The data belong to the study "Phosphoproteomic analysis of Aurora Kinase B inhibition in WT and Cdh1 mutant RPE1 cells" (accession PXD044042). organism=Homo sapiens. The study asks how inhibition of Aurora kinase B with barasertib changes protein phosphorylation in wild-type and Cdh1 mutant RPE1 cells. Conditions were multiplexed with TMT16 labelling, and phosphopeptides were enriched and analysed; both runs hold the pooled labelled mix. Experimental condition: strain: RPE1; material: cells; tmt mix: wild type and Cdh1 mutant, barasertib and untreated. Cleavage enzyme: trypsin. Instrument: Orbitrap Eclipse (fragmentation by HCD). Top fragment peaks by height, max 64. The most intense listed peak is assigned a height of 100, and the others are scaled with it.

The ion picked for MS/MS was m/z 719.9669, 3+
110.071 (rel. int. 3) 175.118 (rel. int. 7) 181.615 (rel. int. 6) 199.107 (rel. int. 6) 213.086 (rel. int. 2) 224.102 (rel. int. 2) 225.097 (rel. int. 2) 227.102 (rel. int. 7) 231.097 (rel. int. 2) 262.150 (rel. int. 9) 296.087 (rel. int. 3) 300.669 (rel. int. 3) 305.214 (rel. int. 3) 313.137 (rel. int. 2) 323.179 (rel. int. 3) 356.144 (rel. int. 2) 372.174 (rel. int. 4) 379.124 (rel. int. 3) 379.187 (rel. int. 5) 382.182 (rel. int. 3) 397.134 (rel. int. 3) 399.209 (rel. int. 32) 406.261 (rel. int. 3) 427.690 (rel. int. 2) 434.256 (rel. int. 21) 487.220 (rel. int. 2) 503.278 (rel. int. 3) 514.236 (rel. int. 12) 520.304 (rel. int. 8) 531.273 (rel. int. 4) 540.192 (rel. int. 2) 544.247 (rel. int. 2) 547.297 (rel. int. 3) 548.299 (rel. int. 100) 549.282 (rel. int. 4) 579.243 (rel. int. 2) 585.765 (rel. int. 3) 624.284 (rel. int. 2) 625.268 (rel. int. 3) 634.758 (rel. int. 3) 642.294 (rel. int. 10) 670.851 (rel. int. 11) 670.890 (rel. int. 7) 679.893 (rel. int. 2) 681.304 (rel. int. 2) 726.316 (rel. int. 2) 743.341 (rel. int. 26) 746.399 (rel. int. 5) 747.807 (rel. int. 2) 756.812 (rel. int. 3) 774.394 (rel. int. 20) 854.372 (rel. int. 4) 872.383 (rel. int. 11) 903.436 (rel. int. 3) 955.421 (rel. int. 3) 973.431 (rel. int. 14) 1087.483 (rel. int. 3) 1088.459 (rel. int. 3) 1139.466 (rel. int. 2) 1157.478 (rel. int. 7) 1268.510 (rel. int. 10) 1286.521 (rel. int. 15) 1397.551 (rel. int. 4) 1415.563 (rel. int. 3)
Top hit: [TMTpro]-ENPEES[Phospho]DTETQDHSR, probability 99%
Chemical formula: C76[13C]7H130N23[15N]2O40P | Calculated mass: 2156.8820 Da | Protein match: Oxysterol-binding protein-related protein 5 (OSBPL5, Q9H0X9) | Taxon: Homo sapiens | Observed mass: 2156.879 Da | Residues the ladder does not order: P3-E4
Ion assignments:
548.299: b2
399.209: y3
743.341: y6
434.256: b1
774.394: b4
973.431: y8
514.236: y4
872.383: y7
642.294: y5
262.150: y2
520.304: a2
175.118: y1
1157.478: y10-H3PO4
227.102: internal PE
199.107: internal PE-CO
746.399: a4
854.372: y7-H2O
372.174: y6++
1397.551: b9-H2O
531.273: b2-NH3
903.436: b5
625.268: y5-NH3
305.214: cleaved tag
1088.459: y9
1415.563: b9
756.812: y13-H3PO4++
110.071: Imm-H
406.261: a1
955.421: y8-H2O
382.182: y3-NH3
1087.483: b7-H3PO4
313.137: y5-NH3++
579.243: y10-H3PO4++
726.316: y6-NH3
427.690: y7-H2O++
356.144: internal PEE
213.086: internal TE-H2O
487.220: y8++
231.097: internal TE
624.284: y5-H2O
225.097: internal HS